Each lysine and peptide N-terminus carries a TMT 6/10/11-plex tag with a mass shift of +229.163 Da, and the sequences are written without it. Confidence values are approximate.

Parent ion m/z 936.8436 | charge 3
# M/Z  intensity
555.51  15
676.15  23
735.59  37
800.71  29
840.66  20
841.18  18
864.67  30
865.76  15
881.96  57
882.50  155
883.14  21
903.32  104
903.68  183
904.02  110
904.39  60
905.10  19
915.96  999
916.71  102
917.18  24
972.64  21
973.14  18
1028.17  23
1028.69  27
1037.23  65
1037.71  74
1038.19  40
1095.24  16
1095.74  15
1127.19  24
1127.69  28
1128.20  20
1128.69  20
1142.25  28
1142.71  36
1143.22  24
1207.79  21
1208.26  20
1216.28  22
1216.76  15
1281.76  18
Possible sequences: no peptide assigned
Measured neutral mass: 2807.509 Da

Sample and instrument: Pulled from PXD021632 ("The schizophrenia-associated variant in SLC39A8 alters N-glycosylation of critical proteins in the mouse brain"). The origin of the sample is Mus musculus. Sample conditions: material: cerebral cortex; time: adult; extract: N-glycopeptides (HILIC and multi-lectin enrichment, PNGase F deglycosylated); fraction: 9. Proteolysis was carried out with trypsin. Note that the data were acquired on Orbitrap Fusion Lumos with CID fragmentation. Fragment m/z values are accurate only to about 0.5.